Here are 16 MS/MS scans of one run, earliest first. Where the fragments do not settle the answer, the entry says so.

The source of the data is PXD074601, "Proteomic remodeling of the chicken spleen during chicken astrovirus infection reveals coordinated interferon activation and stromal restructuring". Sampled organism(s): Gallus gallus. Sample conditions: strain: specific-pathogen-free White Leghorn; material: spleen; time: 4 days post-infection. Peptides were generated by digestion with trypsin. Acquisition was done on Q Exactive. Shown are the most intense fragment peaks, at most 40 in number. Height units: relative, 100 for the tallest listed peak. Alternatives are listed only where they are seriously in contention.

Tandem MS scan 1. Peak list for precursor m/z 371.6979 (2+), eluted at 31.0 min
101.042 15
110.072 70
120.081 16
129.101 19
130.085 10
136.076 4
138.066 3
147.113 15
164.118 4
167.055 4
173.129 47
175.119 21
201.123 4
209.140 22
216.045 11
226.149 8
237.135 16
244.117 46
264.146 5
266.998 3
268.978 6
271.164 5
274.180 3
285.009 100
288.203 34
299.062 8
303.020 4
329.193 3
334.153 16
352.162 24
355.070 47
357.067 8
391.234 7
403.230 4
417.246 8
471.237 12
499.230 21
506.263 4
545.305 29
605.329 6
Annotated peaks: none
ID: none found

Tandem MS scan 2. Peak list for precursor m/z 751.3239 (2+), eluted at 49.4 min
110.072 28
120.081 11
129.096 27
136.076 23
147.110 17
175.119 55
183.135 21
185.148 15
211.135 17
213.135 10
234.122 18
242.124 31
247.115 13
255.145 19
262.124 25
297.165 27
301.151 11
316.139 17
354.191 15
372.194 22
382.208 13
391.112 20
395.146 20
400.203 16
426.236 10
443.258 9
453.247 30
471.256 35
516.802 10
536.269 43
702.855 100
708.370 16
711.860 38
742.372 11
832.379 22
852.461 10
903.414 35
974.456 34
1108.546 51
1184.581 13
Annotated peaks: none
ID: no peptide assigned

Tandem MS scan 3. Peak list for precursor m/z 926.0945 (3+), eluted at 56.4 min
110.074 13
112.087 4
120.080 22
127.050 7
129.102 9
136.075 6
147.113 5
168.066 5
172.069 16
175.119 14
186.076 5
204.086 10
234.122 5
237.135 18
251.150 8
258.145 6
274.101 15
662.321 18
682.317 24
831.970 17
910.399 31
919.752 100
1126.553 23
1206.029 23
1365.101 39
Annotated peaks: none
ID: no peptide assigned

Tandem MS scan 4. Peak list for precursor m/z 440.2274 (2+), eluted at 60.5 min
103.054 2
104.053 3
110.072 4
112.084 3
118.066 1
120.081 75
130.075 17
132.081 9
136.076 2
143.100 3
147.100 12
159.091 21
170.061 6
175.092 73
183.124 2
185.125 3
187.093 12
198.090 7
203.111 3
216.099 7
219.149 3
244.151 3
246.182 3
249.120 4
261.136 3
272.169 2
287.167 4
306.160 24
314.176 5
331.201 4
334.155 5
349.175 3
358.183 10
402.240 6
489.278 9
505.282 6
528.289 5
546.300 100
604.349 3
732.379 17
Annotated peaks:
- 489.278: y5
- 546.300: y6 +G
- 732.379: y7 +W
- 334.155: b2 +FW
- 528.289: y6-H2O
- 358.183: y7-NH3++
- 306.160: a2
- 216.099: int. GSA
- 120.081: imm. F
- 159.091: imm. W
ID: FWGSAVGR (confidence 0.85); else something unlisted (confidence 0.15)

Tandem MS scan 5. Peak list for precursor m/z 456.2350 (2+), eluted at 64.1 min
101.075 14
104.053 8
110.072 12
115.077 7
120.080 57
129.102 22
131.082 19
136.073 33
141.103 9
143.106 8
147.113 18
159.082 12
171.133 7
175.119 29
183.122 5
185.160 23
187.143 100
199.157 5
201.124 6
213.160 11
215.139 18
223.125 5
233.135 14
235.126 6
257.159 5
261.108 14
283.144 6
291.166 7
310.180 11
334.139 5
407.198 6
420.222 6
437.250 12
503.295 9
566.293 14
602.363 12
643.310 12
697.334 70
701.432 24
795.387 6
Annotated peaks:
- 175.119: y1 +R
- 437.250: y3 +YV
- 566.293: y4 +E
- 697.334: y5 +M
- 215.139: b2 +TI
- 257.159: y2-NH3
- 420.222: y3-NH3
- 187.143: a2
- 104.053: imm. M
- 136.073: imm. Y
ID: TIMEYVR (confidence 0.80); else something unlisted (confidence 0.20)

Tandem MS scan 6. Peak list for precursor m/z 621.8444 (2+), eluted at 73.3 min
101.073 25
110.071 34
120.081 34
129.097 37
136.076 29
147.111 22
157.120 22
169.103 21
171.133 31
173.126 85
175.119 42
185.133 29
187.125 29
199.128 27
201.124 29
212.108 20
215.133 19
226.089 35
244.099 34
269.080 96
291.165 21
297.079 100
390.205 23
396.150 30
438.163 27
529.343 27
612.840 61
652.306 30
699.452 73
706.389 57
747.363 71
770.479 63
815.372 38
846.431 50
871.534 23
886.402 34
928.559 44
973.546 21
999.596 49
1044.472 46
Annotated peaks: none
ID: unknown

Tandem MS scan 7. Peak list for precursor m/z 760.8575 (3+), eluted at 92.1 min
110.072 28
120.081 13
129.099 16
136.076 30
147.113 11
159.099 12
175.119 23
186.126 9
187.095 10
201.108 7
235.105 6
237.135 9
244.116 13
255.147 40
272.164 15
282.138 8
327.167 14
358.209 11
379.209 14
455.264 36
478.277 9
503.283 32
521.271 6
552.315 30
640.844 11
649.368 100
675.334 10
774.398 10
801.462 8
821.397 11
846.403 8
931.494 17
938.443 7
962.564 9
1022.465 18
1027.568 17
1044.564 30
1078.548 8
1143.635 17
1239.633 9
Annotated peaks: none
ID: unknown

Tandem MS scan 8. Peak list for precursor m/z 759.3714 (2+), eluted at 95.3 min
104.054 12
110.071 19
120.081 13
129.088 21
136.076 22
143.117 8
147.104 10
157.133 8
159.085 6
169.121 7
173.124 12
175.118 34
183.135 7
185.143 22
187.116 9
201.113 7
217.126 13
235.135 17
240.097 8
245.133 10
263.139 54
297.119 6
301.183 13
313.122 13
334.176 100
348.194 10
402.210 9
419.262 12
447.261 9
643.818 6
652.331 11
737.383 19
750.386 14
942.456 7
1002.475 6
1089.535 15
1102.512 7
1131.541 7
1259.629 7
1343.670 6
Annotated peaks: none
ID: unassigned

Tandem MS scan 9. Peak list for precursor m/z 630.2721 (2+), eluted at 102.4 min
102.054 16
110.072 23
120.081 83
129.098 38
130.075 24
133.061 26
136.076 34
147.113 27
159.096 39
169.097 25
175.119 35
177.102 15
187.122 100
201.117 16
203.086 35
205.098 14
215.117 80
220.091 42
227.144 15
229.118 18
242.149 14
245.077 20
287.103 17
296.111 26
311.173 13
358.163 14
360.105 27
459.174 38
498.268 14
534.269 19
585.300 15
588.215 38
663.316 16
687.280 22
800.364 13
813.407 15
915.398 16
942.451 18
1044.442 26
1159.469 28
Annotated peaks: none
ID: none found

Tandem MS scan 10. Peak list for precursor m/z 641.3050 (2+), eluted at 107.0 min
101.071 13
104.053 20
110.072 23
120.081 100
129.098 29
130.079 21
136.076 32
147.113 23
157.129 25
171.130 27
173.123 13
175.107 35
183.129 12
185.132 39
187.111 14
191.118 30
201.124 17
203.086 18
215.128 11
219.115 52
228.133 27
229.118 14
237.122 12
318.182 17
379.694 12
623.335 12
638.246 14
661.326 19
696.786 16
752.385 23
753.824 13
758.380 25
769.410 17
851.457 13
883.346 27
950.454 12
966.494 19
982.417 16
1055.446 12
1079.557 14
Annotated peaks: none
ID: unassigned

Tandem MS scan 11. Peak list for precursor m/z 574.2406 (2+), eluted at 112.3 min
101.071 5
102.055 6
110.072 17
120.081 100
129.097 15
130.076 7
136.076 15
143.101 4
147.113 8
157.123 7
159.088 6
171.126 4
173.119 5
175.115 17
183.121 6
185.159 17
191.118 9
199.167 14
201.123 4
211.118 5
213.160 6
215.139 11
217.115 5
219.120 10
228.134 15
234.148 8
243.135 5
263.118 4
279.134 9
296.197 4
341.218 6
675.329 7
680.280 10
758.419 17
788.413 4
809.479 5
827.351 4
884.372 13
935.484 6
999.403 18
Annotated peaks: none
ID: no peptide assigned

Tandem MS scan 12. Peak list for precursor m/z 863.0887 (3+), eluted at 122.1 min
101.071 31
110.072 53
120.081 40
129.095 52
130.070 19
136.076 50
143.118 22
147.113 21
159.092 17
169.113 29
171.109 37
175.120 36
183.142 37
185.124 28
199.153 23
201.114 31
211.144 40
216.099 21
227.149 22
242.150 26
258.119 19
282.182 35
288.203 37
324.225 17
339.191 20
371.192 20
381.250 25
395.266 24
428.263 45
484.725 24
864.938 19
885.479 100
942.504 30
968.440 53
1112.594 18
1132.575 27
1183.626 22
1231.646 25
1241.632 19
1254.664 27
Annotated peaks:
- 175.120: y1 +R
- 968.440: y8
- 484.725: y8++
- 1241.632: b11
- 216.099: int. GAS
- 101.071: imm. Q
- 110.072: imm. H
- 136.076: imm. Y
- 159.092: imm. W
ID: LLGHWVYIMGASQYPPHMAEMR (confidence 0.30); else something unlisted (confidence 0.70)

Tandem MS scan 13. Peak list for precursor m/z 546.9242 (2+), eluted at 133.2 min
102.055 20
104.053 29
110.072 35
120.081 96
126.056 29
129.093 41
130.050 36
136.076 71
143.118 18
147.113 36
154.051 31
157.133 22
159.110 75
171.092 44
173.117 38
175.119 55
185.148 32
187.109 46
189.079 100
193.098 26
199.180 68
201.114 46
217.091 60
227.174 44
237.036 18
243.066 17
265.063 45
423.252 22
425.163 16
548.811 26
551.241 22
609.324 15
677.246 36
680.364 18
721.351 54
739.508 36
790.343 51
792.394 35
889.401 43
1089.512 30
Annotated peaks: none
ID: none found

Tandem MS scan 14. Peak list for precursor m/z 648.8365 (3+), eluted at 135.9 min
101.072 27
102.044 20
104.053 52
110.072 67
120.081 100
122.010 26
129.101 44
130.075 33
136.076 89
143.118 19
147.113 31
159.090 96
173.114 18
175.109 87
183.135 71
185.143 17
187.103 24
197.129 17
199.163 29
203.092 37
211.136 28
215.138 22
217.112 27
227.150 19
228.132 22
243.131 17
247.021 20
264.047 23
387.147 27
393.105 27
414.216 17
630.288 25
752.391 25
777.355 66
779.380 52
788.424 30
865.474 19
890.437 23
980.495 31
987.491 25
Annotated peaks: none
ID: no confident match

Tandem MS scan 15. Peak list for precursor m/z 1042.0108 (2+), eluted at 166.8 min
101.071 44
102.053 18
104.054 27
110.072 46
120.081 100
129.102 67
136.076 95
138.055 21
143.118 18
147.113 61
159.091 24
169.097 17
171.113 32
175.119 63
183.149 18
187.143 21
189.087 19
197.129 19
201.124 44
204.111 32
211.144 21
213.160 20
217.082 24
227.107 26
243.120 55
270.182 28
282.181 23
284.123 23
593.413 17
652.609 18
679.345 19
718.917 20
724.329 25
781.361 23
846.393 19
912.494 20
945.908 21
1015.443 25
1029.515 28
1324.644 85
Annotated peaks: none
ID: none found

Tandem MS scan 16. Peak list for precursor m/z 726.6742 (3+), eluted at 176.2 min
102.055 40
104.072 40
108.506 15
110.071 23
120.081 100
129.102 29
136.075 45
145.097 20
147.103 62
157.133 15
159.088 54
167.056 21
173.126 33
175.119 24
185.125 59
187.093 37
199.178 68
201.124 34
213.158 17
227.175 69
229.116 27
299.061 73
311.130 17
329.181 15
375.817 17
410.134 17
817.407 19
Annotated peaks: none
ID: unassigned